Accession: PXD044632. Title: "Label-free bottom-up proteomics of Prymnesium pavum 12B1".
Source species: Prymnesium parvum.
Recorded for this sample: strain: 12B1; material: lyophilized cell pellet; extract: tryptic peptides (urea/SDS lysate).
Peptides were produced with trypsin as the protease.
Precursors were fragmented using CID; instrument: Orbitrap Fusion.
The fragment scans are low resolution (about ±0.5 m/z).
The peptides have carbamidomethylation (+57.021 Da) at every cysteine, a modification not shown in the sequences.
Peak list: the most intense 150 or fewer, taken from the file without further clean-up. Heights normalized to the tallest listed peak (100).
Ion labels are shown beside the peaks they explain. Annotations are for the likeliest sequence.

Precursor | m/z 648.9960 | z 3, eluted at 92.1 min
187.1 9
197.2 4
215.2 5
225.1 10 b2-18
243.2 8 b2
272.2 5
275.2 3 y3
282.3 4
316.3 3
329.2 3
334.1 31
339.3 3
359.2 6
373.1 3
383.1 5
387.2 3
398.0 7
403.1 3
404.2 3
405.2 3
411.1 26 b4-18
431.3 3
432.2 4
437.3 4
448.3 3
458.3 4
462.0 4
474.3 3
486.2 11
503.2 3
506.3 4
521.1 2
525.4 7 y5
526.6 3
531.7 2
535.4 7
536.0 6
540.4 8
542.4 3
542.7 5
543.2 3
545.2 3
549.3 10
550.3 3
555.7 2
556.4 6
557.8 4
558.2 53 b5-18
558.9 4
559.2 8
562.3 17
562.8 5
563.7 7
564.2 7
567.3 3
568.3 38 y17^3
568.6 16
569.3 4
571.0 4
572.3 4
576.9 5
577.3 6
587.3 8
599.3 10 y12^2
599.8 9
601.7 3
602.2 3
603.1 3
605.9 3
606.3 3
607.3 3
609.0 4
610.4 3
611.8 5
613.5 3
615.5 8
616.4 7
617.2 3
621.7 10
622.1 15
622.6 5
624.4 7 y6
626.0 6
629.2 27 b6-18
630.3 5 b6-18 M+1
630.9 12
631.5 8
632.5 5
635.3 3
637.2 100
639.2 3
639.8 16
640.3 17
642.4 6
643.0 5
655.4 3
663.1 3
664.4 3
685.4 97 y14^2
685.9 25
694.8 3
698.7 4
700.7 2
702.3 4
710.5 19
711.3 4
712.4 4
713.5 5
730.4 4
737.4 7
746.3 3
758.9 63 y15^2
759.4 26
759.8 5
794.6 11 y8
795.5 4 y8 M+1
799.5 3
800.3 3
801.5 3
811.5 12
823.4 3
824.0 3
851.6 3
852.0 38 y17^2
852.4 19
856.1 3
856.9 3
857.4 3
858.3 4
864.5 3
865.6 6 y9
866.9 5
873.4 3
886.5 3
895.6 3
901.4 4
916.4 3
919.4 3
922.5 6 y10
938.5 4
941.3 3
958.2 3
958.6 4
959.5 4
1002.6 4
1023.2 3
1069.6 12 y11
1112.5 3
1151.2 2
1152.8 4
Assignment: ELGEM(+15.99)ATQFGAGLVHLGAK
Assignment confidence: almost certain, 99%
Mods: oxidation on M5
Chemical formula: C85H137N23O27S
Monoisotopic mass: 1943.9775 Da
Intensity explained: 34%
Backbone bonds with an ion: 11 of 18
Organism: Prymnesium parvum
Measured neutral mass: 1943.966 Da